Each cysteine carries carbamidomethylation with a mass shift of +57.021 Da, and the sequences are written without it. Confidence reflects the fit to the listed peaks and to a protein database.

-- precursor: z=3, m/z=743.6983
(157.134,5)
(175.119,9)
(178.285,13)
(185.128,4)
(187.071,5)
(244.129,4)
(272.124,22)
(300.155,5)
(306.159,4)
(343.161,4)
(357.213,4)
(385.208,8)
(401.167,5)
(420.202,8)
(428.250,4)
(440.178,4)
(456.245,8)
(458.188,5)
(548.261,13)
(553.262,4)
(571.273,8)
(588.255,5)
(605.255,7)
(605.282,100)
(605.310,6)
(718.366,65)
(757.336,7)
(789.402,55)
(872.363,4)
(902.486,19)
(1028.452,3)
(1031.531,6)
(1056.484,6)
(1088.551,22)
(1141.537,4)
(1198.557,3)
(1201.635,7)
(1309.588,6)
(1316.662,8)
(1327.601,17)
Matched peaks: 175.119 y1 +R; 306.159 y2 +M; 420.202 y3 +N; 548.261 y4 +Q; 605.282 y5 +G; 718.366 y6 +L; 789.402 y7 +A; 902.486 y8 +L; 1031.531 y9 +E; 1088.551 y10 +G; 1201.635 y11 +L; 1316.662 y12 +D; 272.124 b3 +GDV; 385.208 b4 +L; 456.245 b5 +A; 571.273 b6 +D; 1028.452 b11; 1141.537 b12 +L; 1198.557 b13 +G; 1327.601 b14 +E; 588.255 y5-NH3; 553.262 b6-H2O; 1309.588 b14-H2O; 244.129 a3; 357.213 a4; 428.250 a5; 157.134 LA-CO internal; 185.128 LA internal; 187.071 AD internal; 300.155 LAD internal; 343.161 GPST internal; 401.167 PSTD internal
Likeliest peptide: GDVLADGPSTDLGELALGQNMR
Est. probability: 99%
Competing matches: nothing close
Chemical formula: C92H153N27O35S | Intensity explained: 89% | Source protein: DNA-directed RNA polymerase subunit beta (rpoB, P0A8V4) | Neutral mass: 2228.073 Da

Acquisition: The sample under study is from Escherichia coli. Experimental condition: run type: fraction series; strain: K12; material: affinity pull-down eluate from cell lysate; genotype: SPA-tagged yacL; treatment: anti-FLAG pull-down, bait YacL; extract: sulfo-SDA crosslinked tryptic peptides, peptide size exclusion fraction; fraction: SEC fraction 07. Proteolytic enzyme: trypsin. Which instrument? Orbitrap Fusion Lumos.